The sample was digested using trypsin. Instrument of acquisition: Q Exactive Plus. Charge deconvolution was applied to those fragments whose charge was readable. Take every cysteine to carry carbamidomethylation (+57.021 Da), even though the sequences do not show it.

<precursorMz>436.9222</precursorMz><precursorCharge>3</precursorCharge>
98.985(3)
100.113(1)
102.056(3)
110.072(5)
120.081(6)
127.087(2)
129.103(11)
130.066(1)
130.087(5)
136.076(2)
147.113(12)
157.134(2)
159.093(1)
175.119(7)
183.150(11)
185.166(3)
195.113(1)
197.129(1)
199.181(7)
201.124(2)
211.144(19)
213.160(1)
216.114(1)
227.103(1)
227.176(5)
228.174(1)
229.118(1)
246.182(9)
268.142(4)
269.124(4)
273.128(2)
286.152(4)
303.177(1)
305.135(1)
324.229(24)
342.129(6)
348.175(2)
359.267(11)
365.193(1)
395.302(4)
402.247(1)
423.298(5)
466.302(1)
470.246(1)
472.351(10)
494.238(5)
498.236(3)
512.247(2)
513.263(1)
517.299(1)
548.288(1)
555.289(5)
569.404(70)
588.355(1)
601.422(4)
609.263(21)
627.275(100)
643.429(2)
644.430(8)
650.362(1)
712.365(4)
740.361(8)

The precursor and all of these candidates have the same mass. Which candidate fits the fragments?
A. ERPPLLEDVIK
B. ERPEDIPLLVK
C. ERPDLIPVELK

B. Matched b and y ion counts: 3 for A, 9 for B and 3 for C.

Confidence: firm, 99%
Explained peaks: 102.06: a1, 129.10: y1-H2O, 130.09: y1-NH3, 147.11: y1, 183.15: internal IP-CO, 185.17: internal LV-CO, 199.18: internal LL-CO, 201.12: internal DI-CO, 211.14: internal IP, 213.16: internal LV, 227.10: internal PE, 227.18: internal LL, 228.17: y2-H2O, 229.12: internal DI, 246.18: y2, 268.14: b2-H2O, 269.12: b2-NH3, 286.15: b2, 305.14: b5-H2O^2, 324.23: internal IPL, 342.13: internal PED, 359.27: y3, 365.19: b3-H2O, 423.30: internal PLLV, 472.35: y4, 494.24: b4-H2O, 498.24: internal RPED, 512.25: b4, 569.40: y5, 609.26: b5-H2O, 627.28: b5, 712.37: a6, 740.36: b6